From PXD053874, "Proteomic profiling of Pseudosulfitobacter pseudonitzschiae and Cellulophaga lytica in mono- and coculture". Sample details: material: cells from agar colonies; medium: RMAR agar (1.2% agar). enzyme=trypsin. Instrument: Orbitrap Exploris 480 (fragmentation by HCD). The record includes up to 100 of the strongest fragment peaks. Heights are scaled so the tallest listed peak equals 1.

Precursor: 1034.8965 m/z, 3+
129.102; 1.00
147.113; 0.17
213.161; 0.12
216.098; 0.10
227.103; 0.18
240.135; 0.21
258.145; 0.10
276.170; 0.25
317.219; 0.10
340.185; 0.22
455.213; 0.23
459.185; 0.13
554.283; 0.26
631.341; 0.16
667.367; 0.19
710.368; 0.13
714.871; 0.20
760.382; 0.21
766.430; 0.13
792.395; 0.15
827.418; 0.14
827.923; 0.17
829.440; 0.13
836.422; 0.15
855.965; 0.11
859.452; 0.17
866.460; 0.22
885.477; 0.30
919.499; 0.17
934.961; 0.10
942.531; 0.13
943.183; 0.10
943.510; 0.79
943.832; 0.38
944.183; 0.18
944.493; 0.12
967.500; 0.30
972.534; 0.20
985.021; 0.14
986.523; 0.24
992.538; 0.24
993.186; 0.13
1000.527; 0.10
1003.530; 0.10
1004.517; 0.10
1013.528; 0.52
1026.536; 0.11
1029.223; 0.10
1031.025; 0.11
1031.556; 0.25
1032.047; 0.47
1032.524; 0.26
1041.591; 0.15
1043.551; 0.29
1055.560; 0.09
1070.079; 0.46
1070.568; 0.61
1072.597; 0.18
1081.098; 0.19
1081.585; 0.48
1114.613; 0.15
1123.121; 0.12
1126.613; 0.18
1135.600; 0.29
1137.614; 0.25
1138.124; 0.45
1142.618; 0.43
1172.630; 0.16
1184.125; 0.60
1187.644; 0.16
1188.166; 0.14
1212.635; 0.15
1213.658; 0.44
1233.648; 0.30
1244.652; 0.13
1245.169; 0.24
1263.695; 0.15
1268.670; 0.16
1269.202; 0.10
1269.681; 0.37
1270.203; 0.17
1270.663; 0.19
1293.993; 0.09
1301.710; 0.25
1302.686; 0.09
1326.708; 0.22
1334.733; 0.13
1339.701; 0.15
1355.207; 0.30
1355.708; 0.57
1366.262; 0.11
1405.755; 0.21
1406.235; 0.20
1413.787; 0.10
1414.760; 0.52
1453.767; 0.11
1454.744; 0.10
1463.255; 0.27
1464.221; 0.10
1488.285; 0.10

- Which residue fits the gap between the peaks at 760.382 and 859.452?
  A residue mass of 99.068, that of valine (V), matches the observed gap of 99.070.

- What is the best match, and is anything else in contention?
  KFPELDVIVGNIATAEAAKYLVEAGADAVK (confidence 99%)

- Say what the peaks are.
  129.10: y1-H2O, 147.11: y1, 276.17: b2, 317.22: y3, 631.34: y7, 760.38: y8, 829.44: b7, 859.45: y9, 942.53: b8, 972.53: y10, 1029.22: precursor-NH3+++, 1031.56: y21++, 1041.59: b9, 1081.59: b10-NH3, 1135.60: y11, 1137.61: y23++, 1138.12: y23++ 13C, 1263.70: y12, 1334.73: y13, 1405.76: y14

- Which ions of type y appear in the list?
  y1, y3, y7, y8, y9, y10, y11, y12, y13, y14, y21 and y23.

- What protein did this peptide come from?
  Inosine-5'-monophosphate dehydrogenase (guaB, F0RFY9, Cellulophaga lytica), residues 270 to 299.

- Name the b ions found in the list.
  b2, b7, b8 and b9.

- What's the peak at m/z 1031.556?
  The m/z 1031.556 peak is y21++, meaning the last 21 residues (GNIATAEAAKYLVEAGADAVK), charge 2+.